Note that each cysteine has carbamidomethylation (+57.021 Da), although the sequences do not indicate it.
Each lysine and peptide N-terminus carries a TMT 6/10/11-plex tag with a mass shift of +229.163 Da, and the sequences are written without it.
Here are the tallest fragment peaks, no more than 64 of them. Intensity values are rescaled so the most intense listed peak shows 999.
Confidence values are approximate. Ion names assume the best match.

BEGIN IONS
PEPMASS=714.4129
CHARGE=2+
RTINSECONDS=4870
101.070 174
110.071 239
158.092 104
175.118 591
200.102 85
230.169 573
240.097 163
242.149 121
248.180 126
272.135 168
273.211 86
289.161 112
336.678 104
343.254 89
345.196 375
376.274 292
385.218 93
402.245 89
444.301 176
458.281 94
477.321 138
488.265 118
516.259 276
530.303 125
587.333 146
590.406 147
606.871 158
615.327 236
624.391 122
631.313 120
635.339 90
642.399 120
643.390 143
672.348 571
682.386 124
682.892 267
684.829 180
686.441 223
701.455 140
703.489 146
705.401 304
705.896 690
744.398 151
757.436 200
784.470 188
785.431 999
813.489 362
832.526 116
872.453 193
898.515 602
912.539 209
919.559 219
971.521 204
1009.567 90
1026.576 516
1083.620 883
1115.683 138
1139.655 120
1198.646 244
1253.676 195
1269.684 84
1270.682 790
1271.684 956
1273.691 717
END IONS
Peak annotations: y1 +R (175.118), y2 +N (289.161), y3 +L (402.245), y4 +Q (530.303), y5 +I (643.390), y7 +GL (813.489), y10 +GNV (1083.620), b1 +D (345.196), b3 +GN (516.259), b4 +V (615.327), b5 +G (672.348), b6 +L (785.431), b7 +I (898.515), b8 +Q (1026.576), b9 +L (1139.655), y1-NH3 (158.092), y2-NH3 (272.135), y3-NH3 (385.218), a3 (488.265), a4 (587.333), a6 (757.436), precursor-H2O++ (705.401), precursor-NH3++ (705.896), int. IQ (242.149), immonium Q (101.070), tag ion (230.169)
Putative IDs:
  DGNVGLIQLNR (confident)
Elemental formula: C58[13C]4H107N18[15N]O19
Monoisotopic mass: 1426.8095 Da
Precursor error: +1.2 ppm
From protein: Enoyl-CoA hydratase, mitochondrial (A0ABI7X9J1)
Protein positions: 268-278
Protein's organism: Felis catus
Observed mass: 1426.811 Da
Order taken from the database: G2-N3

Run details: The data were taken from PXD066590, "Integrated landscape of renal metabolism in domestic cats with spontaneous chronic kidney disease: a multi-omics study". The biological material was derived from Felis catus. The digesting enzyme was trypsin. The spectra were recorded on Orbitrap Fusion Lumos.